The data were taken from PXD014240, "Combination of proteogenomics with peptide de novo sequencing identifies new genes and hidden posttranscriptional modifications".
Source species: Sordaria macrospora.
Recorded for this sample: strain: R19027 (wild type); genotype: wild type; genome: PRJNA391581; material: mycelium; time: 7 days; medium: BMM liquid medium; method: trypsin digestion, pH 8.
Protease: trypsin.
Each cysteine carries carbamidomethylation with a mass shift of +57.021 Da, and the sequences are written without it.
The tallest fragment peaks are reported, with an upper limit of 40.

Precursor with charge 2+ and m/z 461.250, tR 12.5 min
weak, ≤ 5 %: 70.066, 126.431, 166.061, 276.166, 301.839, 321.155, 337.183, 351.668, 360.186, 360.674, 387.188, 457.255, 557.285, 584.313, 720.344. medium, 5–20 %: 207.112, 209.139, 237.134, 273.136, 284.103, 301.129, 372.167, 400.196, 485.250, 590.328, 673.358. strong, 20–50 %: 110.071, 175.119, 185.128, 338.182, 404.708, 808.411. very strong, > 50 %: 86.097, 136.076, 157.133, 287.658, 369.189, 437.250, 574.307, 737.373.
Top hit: LAYHVYR - 99%
Modified residues: none
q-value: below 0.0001
Protein's organism: Sordaria macrospora
Observed mass: 920.485 Da
Peak labels: Imm-L/I at 86.097 | Imm-H at 110.071 | Imm-Y at 136.076 | a2 at 157.133 | y1 at 175.119 | b2 at 185.128 | int(HV-28) at 209.139 | int(HV) at 237.134 | int(YH-28) at 273.136 | y4(2+) at 287.658 | int(YH) at 301.129 | y2-17 at 321.155 | y2 at 338.182 | y5-17(2+) at 360.674 | y5(2+) at 369.189 | int(AYH) at 372.167 | int(YHV) at 400.196 | y6(2+) at 404.708 | y3 at 437.250 | a4 at 457.255 | b4 at 485.250 | y4-17 at 557.285 | y4 at 574.307 | b5 at 584.313 | y5-17 at 720.344 | y5 at 737.373 | y6 at 808.411